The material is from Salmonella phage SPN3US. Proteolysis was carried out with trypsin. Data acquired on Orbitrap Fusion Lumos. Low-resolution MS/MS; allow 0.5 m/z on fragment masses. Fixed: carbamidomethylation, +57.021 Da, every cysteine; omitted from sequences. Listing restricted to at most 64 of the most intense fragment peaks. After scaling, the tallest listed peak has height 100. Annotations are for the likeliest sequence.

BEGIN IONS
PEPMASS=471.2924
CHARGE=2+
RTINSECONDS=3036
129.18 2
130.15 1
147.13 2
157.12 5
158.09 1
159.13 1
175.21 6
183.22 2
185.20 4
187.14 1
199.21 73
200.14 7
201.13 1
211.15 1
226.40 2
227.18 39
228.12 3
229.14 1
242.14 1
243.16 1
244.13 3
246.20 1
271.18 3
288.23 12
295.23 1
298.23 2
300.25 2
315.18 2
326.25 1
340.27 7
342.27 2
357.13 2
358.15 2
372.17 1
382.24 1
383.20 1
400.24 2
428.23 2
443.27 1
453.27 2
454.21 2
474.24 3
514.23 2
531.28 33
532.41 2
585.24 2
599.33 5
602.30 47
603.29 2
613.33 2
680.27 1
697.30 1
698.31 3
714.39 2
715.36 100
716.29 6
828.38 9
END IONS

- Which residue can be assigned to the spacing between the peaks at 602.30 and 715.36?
  For a gap of 113.06, the match is leucine or isoleucine (L/I), with residue mass 113.08.

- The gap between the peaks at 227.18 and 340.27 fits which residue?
  Observed 113.09, residue mass 113.08, matched to leucine or isoleucine (L/I).

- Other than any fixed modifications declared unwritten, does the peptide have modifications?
  No modification to report.

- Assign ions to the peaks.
  175.21 = y1, 288.23 = y2, 474.24 = y4, 531.28 = y5, 602.30 = y6, 715.36 = y7, 828.38 = y8, 227.18 = b2, 340.27 = b3, 157.12 = y1-H2O, 271.18 = y2-NH3, 400.24 = y3-NH3, 698.31 = y7-NH3, 199.21 = a2, 532.41 = y5 isotope, 603.29 = y6 isotope, 716.29 = y7 isotope

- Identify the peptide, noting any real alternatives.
  IILAGGELR (confidence 0.99)

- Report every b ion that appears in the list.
  b2 and b3.